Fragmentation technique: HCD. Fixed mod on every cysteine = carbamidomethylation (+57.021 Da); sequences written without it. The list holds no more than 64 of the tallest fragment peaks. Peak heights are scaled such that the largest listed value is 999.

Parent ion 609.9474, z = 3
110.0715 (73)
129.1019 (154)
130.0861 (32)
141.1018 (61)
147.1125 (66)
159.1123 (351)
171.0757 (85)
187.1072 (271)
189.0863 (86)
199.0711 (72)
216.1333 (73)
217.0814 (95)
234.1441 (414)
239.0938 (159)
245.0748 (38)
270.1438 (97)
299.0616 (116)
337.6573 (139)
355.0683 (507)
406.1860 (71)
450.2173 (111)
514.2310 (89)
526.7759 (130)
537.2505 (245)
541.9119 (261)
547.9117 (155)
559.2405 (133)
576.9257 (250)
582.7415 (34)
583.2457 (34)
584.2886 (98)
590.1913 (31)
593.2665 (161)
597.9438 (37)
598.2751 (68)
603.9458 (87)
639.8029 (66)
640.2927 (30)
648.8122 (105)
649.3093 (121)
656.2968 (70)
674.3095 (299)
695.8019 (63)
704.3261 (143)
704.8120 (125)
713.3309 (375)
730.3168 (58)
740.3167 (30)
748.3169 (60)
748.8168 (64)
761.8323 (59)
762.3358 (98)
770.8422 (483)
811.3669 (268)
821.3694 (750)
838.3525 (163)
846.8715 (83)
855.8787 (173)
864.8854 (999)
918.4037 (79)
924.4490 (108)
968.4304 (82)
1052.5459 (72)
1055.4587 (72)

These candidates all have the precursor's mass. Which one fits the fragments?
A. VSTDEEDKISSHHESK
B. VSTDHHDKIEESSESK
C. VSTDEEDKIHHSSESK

Final answer: C, VSTDEEDKIHHSSESK. b and y ions matched: 14 for A, 9 for B and 18 for C.

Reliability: confident, 99%
Assignments: 110.0715: immonium H, 129.1019: y1-H2O, 130.0861: y1-NH3, 147.1125: y1, 159.1123: a2, 171.0757: int(ST-H2O), 187.1072: b2, 189.0863: int(ST), 199.0711: int(TD-H2O), 216.1333: y2-H2O, 217.0814: int(TD), 234.1441: y2, 245.0748: int(DE), 270.1438: b3-H2O, 337.6573: y6(2+), 406.1860: y7(2+), 450.2173: y4, 514.2310: y13(3+), 526.7759: y9(2+), 537.2505: y5, 547.9117: y14(3+), 576.9257: y15(3+), 584.2886: y10(2+), 603.9458: p-H2O(3+), 639.8029: y11-H2O(2+), 640.2927: y11-NH3(2+), 648.8122: y11(2+), 649.3093: y11(2+) iso1, 656.2968: y6-H2O, 674.3095: y6, 704.3261: y12-H2O(2+), 704.8120: y12-NH3(2+), 713.3309: y12(2+), 761.8323: y13-H2O(2+), 762.3358: y13-NH3(2+), 770.8422: y13(2+), 811.3669: y7, 821.3694: y14(2+), 855.8787: y15-H2O(2+), 864.8854: y15(2+), 924.4490: y8, 1052.5459: y9